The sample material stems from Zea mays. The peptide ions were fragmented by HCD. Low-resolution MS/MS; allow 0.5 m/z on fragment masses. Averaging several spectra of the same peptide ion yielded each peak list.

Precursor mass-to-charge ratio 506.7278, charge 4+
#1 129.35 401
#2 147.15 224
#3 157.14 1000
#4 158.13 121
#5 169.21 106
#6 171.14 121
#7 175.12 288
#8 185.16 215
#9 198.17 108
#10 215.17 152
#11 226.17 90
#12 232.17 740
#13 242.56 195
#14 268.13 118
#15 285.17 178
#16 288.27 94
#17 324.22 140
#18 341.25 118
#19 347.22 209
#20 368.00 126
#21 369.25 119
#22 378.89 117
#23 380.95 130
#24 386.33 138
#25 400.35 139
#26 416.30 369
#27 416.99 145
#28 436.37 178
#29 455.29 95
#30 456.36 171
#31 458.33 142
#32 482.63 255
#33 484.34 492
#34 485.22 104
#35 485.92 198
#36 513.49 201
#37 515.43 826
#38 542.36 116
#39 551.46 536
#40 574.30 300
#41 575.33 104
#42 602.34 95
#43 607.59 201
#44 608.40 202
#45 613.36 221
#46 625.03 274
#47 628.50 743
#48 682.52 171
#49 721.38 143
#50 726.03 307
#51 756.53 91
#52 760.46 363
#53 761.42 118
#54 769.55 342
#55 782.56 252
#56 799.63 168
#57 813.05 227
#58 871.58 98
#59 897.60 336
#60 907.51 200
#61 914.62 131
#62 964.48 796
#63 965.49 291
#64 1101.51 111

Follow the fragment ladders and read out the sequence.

The precursor at m/z 506.7278, charge 4+, has a neutral mass of 2022.882 Da.

Series: y; read from: C-terminus; start: water plus a proton (19.018):
y1 175.12: +156.10 = R
y2 232.17: +57.05 = G
y3 347.22: +115.05 = D
y4 484.34: +137.12 = H
y5 613.36: +129.02 = E
y6 760.46: +147.10 = F
y7 907.51: +147.05 = F
y8 964.48: +56.97 = G
y9 1101.51: +137.03 = H
Between the last y ion and the whole peptide (MH+): 922.38 = a stretch of undetermined residues

Reading the b ions from the N-terminus, with a proton (1.007) as the start:
b2 185.16: +184.15 = a gap that fits A + L/I, or P + S (order open)
b4 400.35: +215.19 = a gap that fits K/Q + S, or N + T (order open)
b6 574.30: +173.95 = a gap that fits A + C, or S + S (order open)

The complement of y 1101.51 lies 349.09 from b 574.30: a gap that fits W + Y (order open)

Sequence with mass gaps: {184.15}{215.19}{173.95}{349.09}HGFFEHDGR.

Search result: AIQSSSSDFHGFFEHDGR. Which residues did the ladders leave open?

The gap of 184.15 is AI, calculated 184.121.
The gap of 215.19 is QS, calculated 215.091.
The gap of 173.95 is SS, calculated 174.064.
The gap of 349.09 is SDF, calculated 349.127.
Its calculated mass is 2022.882 Da, and the precursor gives 2022.882.

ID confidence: almost certain, 99%
Interpreted peaks:
mz,ion
157.14,a2 or y1-H2O
964.48,y8
232.17,y2
551.46,y9++
484.34,y4
760.46,y6
769.55,y13++
726.03,y12++
574.30,b6
965.49,y8 13C
175.12,y1
625.03,y10++
813.05,y14++
613.36,y5
185.16,b2
347.22,y3
907.51,y7
285.17,a3
682.52,y11++
215.17,y2-NH3
400.35,b4
380.95,y6++
761.42,y6 13C
542.36,y9-H2O++ or y14+++
1101.51,y9
485.22,y4 13C
575.33,b6 13C